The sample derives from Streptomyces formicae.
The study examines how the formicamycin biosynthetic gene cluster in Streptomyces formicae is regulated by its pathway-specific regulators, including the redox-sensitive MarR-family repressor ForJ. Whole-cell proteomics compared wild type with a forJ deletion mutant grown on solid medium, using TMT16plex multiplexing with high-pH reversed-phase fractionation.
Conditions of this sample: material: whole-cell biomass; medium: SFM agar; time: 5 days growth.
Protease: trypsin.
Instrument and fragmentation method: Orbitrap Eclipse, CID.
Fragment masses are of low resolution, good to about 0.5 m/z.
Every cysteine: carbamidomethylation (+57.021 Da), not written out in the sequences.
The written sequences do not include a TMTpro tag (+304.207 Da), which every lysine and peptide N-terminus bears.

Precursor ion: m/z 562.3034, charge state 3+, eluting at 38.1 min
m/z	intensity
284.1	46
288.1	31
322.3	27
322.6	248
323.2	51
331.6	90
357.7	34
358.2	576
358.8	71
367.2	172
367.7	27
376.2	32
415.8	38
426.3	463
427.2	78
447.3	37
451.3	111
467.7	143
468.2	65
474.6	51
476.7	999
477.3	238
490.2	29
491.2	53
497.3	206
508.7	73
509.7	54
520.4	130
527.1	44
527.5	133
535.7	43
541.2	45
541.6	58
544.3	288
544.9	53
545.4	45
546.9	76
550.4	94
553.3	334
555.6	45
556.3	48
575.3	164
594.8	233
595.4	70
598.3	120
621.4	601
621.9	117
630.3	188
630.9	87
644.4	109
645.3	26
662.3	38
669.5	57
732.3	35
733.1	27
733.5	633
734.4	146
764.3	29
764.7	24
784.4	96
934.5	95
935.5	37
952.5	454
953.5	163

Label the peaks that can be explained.
426.3 y4
497.3 y5
598.3 y6
669.5 y7
784.4 y8
952.5 y10
476.7 y10^2
447.3 b2
575.3 b3
662.3 b4
733.5 b5
367.2 b5^2
451.3 b7^2
544.3 b9^2
594.8 b10^2
630.3 b11^2
934.5 y10-H2O
467.7 y10-H2O^2
644.4 b4-H2O
621.4 b11-H2O^2
427.2 y4 iso1
734.4 b5 iso1
953.5 y10 iso1

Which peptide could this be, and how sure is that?
AAQSAPADATAPGPR
Reliability: almost certain, 99%

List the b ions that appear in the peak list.
b2, b3, b4, b5, b7, b9, b10 and b11.

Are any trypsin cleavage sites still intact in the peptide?
None were missed.